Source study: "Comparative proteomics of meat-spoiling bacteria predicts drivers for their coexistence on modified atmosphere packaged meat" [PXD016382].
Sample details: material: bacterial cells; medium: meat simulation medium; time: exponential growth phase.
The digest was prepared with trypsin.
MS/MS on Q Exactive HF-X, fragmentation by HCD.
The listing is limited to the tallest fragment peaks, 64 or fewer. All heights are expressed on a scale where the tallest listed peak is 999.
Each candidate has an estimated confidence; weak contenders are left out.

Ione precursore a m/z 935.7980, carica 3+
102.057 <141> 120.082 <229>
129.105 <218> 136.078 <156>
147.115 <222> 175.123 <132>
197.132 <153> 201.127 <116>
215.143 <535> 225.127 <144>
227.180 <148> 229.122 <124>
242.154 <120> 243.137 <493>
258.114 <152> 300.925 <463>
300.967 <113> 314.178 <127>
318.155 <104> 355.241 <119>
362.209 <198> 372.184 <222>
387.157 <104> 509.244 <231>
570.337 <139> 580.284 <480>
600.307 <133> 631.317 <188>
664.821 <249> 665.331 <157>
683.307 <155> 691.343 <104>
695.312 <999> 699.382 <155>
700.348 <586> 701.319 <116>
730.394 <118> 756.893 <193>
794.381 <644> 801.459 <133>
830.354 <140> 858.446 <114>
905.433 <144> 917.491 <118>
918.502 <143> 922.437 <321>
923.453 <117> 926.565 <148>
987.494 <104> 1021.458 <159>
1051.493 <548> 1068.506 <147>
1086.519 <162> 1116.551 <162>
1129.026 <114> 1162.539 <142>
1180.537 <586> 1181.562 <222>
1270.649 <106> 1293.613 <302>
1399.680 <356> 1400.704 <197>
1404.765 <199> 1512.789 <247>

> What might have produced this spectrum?
EIEDDVEKQIEAILEEQVDAM(+15.99)NTK
Estimated confidence: 99%
Lower-ranked matches: n/a

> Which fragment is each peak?
| m/z | ion |
|---|---|
| 147.115 | y1 |
| 362.209 | y3 |
| 509.244 | y4 |
| 580.284 | y5 |
| 695.312 | y6 |
| 794.381 | y7 |
| 922.437 | y8 |
| 1051.493 | y9 |
| 1180.537 | y10 |
| 1293.613 | y11 |
| 243.137 | b2 |
| 372.184 | b3 |
| 701.319 | b6 |
| 830.354 | b7 |
| 1086.519 | b9 |
| 600.307 | b10^2 |
| 664.821 | b11^2 |
| 1399.680 | b12 |
| 700.348 | b12^2 |
| 1512.789 | b13 |
| 756.893 | b13^2 |
| 129.105 | y1-18 |
| 631.317 | y6-64 |
| 858.446 | y8-64 |
| 987.494 | y9-64 |
| 1162.539 | y10-18 |
| 225.127 | b2-18 |
| 683.307 | b6-18 |
| 1068.506 | b9-18 |
| 691.343 | b12-18^2 |
| 102.057 | a1 |
| 215.143 | a2 |
| 201.127 | internal VE-28 |
| 227.180 | internal IL |
| 229.122 | internal VE |
| 242.154 | internal QI |
| 258.114 | internal EQ |
| 314.178 | internal IEA |
| 387.157 | internal EEQ |

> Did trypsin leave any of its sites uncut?
1, C-terminal to K8.

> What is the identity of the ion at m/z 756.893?
The peak at m/z 756.893 is b13^2: the first 13 residues (EIEDDVEKQIEAI), charge 2+.

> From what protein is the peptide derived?
Adapter protein MecA (mecA, A0A1D2L7U5, Brochothrix thermosphacta), residues 102 to 125.